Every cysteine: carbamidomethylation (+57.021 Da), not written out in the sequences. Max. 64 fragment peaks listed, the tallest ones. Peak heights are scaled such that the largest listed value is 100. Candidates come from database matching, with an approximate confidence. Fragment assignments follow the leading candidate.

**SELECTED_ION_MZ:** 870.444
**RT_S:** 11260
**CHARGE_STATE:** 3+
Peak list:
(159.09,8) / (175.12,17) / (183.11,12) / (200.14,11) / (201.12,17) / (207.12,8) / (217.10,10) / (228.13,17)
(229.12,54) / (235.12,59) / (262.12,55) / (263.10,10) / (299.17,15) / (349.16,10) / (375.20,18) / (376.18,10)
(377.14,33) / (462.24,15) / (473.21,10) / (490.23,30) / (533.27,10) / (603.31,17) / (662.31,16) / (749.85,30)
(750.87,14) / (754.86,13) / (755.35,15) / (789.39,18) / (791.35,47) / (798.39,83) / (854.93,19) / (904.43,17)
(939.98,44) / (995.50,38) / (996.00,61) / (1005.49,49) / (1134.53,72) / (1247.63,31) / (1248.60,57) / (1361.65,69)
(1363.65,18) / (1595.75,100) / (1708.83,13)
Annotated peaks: 175.12: y_1, 200.14: NL-CO internal, 201.12: a_2, 207.12: PH-CO internal, 228.13: NL internal, 229.12: b_2, 235.12: PH internal, 262.12: FN internal, 263.10: DF internal, 299.17: LQG internal, 349.16: PHN internal, 375.20: FNL internal, 376.18: b_3, 377.14: DFN internal, 473.21: b_4-NH3, 490.23: b_4, 533.27: y_4, 603.31: b_5, 662.31: y_5, 749.85: y_12^2, 789.39: y_13-H2O^2, 791.35: y_6, 798.39: y_13^2, 854.93: y_14^2, 904.43: y_7, 939.98: y_16^2, 995.50: y_17-NH3^2, 996.00: y_17-NH3^2 M+1, 1005.49: y_8, 1134.53: y_9, 1247.63: y_10, 1248.60: y_21^2, 1361.65: y_11, 1595.75: y_13, 1708.83: y_14
Top candidate: IDFNLQGLLPHNIETIEEQTER
Posterior probability: 99%
Theoretical neutral mass: 2608.3133 Da
Cleavages seen: 18 of 21
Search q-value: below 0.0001
Precursor neutral mass: 2608.310 Da
Order not shown by the fragments: G7-L8, Q19-E21

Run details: The specimen is from Pseudomonas aeruginosa PAO1. Sample conditions: material: cells; medium: M9 minimal medium; time: 16 h (mid-log phase). Enzyme: trypsin. Note that the instrument was Q Exactive.